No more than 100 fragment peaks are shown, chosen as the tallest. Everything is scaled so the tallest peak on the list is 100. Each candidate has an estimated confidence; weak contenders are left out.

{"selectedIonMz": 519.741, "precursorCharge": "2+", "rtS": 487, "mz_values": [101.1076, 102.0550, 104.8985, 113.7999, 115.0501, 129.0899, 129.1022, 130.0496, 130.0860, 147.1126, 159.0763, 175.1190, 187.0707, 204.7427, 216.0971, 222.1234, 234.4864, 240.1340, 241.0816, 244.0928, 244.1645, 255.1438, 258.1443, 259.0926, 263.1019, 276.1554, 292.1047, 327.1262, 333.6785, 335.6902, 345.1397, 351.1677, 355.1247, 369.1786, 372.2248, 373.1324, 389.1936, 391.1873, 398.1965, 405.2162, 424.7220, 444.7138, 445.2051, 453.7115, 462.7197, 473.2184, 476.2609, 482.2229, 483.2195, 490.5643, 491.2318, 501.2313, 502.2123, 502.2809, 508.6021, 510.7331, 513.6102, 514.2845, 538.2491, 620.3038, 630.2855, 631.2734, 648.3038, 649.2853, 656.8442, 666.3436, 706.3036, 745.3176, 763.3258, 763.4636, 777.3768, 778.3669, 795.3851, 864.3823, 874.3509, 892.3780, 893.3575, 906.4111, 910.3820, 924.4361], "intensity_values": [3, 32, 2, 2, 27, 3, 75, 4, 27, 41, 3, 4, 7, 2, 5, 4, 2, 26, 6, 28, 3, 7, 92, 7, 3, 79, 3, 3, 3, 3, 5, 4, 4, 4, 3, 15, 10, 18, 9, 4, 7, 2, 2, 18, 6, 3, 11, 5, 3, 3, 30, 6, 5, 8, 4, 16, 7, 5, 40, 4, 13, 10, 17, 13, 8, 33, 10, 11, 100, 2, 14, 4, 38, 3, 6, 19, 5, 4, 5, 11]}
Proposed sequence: GGEEKFDEK, 0.99
Chemical formula: C44H67N11O18
Theoretical neutral mass: 1037.4666 Da
Explained intensity: 83%
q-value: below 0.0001
Order not fixed by the main ion series: none
Explained peaks: 147.1126 -> y1, 276.1554 -> y2, 391.1873 -> y3, 538.2491 -> y4, 666.3436 -> y5, 333.6785 -> y5++, 795.3851 -> y6, 398.1965 -> y6++, 924.4361 -> y7, 462.7197 -> y7++, 491.2318 -> y8++, 115.0501 -> b2, 244.0928 -> b3, 373.1324 -> b4, 501.2313 -> b5, 648.3038 -> b6, 763.3258 -> b7, 892.3780 -> b8, 129.1022 -> y1-H2O, 130.0860 -> y1-NH3, 258.1443 -> y2-H2O, 777.3768 -> y6-H2O, 778.3669 -> y6-NH3, 389.1936 -> y6-H2O++, 906.4111 -> y7-H2O, 453.7115 -> y7-H2O++, 482.2229 -> y8-H2O++, 355.1247 -> b4-H2O, 483.2195 -> b5-H2O, 630.2855 -> b6-H2O, 631.2734 -> b6-NH3, 745.3176 -> b7-H2O, 874.3509 -> b8-H2O, 216.0971 -> a3, 345.1397 -> a4, 620.3038 -> a6, 510.7331 -> precursor-H2O++, 159.0763 -> int(GE-CO), 187.0707 -> int(GE), 241.0816 -> int(EE-H2O), 259.0926 -> int(EE), 263.1019 -> int(FD), 405.2162 -> int(EKF), 101.1076 -> Imm-K, 102.0550 -> Imm-E

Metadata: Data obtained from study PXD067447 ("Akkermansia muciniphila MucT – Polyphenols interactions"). This one is from Akkermansia muciniphila ATCC BAA-835. The sample: strain: MucT (ATCC BAA-835); material: cells; medium: basal medium; treatment: vehicle control; time: 12 h. The proteins had been digested by trypsin. Acquired on Orbitrap Exploris 480 with HCD.